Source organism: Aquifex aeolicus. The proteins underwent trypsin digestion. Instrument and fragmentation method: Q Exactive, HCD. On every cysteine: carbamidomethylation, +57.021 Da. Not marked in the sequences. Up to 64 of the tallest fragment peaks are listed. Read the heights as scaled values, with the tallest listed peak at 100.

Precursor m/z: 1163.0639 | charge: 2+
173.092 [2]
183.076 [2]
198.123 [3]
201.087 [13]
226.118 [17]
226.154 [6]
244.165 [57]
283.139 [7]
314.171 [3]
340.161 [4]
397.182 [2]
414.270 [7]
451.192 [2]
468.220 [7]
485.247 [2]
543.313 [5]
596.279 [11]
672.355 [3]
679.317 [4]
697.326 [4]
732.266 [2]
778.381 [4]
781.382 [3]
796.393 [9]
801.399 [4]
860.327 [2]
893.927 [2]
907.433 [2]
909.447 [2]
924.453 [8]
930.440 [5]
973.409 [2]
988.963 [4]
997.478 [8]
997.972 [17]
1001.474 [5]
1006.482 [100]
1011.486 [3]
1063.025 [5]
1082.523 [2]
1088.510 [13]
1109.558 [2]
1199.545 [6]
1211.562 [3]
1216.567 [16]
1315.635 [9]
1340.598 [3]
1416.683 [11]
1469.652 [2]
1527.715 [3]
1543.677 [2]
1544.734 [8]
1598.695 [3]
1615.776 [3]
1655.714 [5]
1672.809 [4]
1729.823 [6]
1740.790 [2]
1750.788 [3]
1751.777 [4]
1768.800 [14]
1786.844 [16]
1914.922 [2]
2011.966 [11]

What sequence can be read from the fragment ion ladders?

The precursor has m/z 1163.0639 and charge 2+, which gives a neutral mass of 2324.113 Da.

y ions: C-terminus first, starting mass water plus a proton (19.018):
y2 244.165: +225.147 = a gap consistent with K + P
y4 414.270: +170.105 = a gap consistent with A + V, or G + L/I
y5 543.313: +129.043 = E
y6 672.355: +129.042 = E
y7 801.399: +129.044 = E
y8 930.440: +129.041 = E
y9 1001.474: +71.034 = A
y10 1088.510: +87.036 = S
y11 1216.567: +128.057 = Q
y12 1315.635: +99.068 = V
y13 1416.683: +101.048 = T
y14 1544.734: +128.051 = Q
y15 1615.776: +71.042 = A
y16 1672.809: +57.033 = G
y17 1729.823: +57.014 = G
y18 1786.844: +57.021 = G
y20 2011.966: +225.122 = a gap consistent with P + Q
What is left from the last y ion to MH+: 313.15 = unidentified residues

b ladder, starting at 1.007 for a proton, read from the N-terminus:
b2 201.087: +200.080 = a gap consistent with A + E
b3 314.171: +113.084 = L/I
b? 781.382: +467.211 = unidentified residues
b? 909.447: +128.065 = Q
b? 1109.558: +200.111 = a gap consistent with L/I + S, or T + V

These steps get as far as (200.080 Da)L(225.122 Da)GGGAQTVQSAEEEE(170.105 Da)(225.147 Da), leaving the gaps open. Leu and Ile weigh the same, so both are written L.

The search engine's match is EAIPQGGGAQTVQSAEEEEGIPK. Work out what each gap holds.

- EA: calculated 200.080, observed 200.080
- PQ: calculated 225.111, observed 225.122
- GI: calculated 170.106, observed 170.105
- PK: calculated 225.148, observed 225.147
The peptide's calculated mass is 2324.113 Da.

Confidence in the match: 99%
Annotated peaks:
244.165,y2
414.270,y4
543.313,y5
672.355,y6
801.399,y7
930.440,y8
1001.474,y9
1088.510,y10
1216.567,y11
1315.635,y12
1416.683,y13
1544.734,y14
1615.776,y15
1672.809,y16
1729.823,y17
1786.844,y18
893.927,y18++
2011.966,y20
1006.482,y20++
1063.025,y21++
201.087,b2
314.171,b3
781.382,b9
909.447,b10
1109.558,b12
226.154,y2-H2O
1199.545,y11-NH3
1527.715,y14-NH3
997.478,y20-H2O++
997.972,y20-NH3++
183.076,b2-H2O
173.092,a2
198.123,PQ-CO internal
226.118,PQ internal
283.139,PQG internal
340.161,PQGG internal
397.182,PQGGG internal
468.220,PQGGGA internal